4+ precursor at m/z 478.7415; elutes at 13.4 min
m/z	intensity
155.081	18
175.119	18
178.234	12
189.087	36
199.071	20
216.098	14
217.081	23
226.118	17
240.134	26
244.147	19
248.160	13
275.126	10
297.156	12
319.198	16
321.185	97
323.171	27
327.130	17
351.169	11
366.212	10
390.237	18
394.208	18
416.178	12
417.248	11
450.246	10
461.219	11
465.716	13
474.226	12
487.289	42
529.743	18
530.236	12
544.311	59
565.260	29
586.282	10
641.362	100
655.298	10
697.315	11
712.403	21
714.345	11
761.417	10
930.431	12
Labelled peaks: 248.160 = y2, 319.198 = y3, 390.237 = y4, 487.289 = y5, 244.147 = y5^2+, 544.311 = y6, 641.362 = y7, 321.185 = y7^2+, 712.403 = y8, 217.081 = b2, 416.178 = b4, 465.716 = b8^2+, 529.743 = b9^2+, 565.260 = b10^2+, 199.071 = b2-H2O, 327.130 = b3-H2O, 189.087 = a2, 155.081 = PG internal, 226.118 = APG internal, 240.134 = AAP internal, 297.156 = AAPG internal, 323.171 = APGP internal, 394.208 = PGPAA internal
Best candidate: DTQAEKQEQAAAPGPAATK - 99%
Monoisotopic mass: 1910.9334 Da
Intensity explained: 78%
Cleavages seen: 12 of 18
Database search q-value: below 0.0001
Protein: Cell cycle exit and neuronal differentiation protein 1 (Cend1, Q9JKC6)
Protein positions: 43-61
Measured neutral mass: 1910.937 Da

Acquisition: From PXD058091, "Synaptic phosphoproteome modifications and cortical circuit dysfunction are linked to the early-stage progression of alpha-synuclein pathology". In terms of species, the sample is from Mus musculus. Sample details: strain: C57; material: sensorimotor cortex homogenate; treatment: alpha-synuclein preformed fibrils; time: 3 months post-injection; extract: phosphopeptide enrichment (PolyMAC). Proteolysis was carried out with trypsin. For these measurements the instrument was Orbitrap Fusion Lumos and fragmentation was done by HCD.